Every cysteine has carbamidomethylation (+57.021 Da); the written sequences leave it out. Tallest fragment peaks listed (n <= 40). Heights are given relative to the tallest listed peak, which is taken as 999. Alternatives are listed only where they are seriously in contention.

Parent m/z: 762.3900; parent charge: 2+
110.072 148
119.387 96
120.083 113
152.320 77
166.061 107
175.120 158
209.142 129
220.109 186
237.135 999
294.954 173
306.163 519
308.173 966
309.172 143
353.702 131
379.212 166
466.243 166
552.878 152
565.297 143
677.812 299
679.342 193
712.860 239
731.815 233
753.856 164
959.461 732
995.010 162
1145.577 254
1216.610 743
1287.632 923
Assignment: VHAASVNPIDVN(+0.98)MR
Chance of being right: 0.98
Elemental formula: C64H106N20O21S; Share of listed intensity explained: 74%; From protein: NAD(P)H oxidoreductase RTN4IP1, mitochondrial (RTN4IP1, Q8WWV3); Observed mass: 1522.765 Da
Marked peaks: 110.072 -> imm(H), 175.120 -> y1, 209.142 -> a2, 237.135 -> b2, 306.163 -> y2, 308.173 -> b3, 379.212 -> b4, 466.243 -> b5, 679.342 -> b7, 712.860 -> y13^2+, 959.461 -> y8, 1145.577 -> y10, 1216.610 -> y11, 1287.632 -> y12

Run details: The sample was prepared from Homo sapiens. The protein sample was treated with trypsin for digestion. The peptide ions were fragmented by HCD.